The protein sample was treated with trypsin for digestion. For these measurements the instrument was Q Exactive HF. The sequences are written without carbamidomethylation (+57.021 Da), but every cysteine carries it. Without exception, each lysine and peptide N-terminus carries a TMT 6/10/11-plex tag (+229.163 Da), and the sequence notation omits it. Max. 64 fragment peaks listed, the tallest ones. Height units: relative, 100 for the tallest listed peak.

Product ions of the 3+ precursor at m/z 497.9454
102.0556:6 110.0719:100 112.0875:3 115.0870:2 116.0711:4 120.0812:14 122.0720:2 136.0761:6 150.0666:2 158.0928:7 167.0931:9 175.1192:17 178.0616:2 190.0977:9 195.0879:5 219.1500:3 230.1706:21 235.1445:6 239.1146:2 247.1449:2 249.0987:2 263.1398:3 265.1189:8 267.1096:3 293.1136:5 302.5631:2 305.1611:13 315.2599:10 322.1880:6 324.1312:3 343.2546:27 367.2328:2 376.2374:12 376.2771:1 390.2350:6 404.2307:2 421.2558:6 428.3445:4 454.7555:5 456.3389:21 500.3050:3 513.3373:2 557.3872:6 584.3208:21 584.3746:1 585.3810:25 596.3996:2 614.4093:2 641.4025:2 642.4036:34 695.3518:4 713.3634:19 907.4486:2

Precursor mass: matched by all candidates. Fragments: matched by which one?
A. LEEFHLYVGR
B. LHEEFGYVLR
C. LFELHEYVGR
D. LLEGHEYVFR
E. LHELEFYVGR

Answer: D
How many b and y ions does each candidate match? 2 for A, 2 for B, 2 for C, 12 for D and 2 for E.

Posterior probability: 0.99
What each peak is: {"y1": 175.1192, "y2": 322.1880, "y3": 421.2558, "y4": 584.3208, "y5": 713.3634, "y7": 907.4486, "b1": 343.2546, "b2": 456.3389, "b3": 585.3810, "b4": 642.4036, "b5^2": 390.2350, "b6^2": 454.7555, "y1-17": 158.0928, "y2-17": 305.1611, "y3-17": 404.2307, "y5-18": 695.3518, "a1": 315.2599, "a2": 428.3445, "a3": 557.3872, "a4": 614.4093, "int(GH-28)": 167.0931, "int(GH)": 195.0879, "int(VF-28)": 219.1500, "int(YV-28)": 235.1445, "int(HE-28)": 239.1146, "int(VF)": 247.1449, "int(HE-18)": 249.0987, "int(YV)": 263.1398, "int(EY-28)": 265.1189, "int(HE)": 267.1096, "int(EY)": 293.1136, "int(EGH)": 324.1312, "Imm-E": 102.0556, "Imm-H": 110.0719, "Imm-R-17": 112.0875, "Imm-F": 120.0812, "Imm-Y": 136.0761, "intact tag": 230.1706}